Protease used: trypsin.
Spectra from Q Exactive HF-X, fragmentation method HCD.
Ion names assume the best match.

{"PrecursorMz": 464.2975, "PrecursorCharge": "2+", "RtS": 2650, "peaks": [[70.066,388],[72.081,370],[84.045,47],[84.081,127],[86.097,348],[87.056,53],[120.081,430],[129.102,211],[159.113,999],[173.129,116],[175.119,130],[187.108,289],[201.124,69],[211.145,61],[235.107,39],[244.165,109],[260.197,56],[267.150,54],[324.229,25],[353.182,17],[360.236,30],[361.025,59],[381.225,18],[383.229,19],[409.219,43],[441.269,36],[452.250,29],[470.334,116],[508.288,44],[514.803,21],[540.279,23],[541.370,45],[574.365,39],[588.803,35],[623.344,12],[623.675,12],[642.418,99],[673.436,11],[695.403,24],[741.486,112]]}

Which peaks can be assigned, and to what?
mz,ion
260.197,y2
470.334,y4
541.370,y5
642.418,y6
741.486,y7
187.108,b2
129.102,y1-H2O
159.113,a2
173.129,internal-VT-CO
201.124,internal-VT
211.145,internal-PI
324.229,internal-PII
383.229,internal-TAPI
70.066,imm. P
72.081,imm. V
84.081,imm. K-NH3
86.097,imm. L/I

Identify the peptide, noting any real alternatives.
SVVTAPIIK
Estimated probability: 99%
Alternative assignments: n/a

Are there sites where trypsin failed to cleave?
Missed cleavages: none.

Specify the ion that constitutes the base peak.
The annotation at m/z 159.113 is a2, which stands for the first 2 residues (SV), charge 1+, minus CO.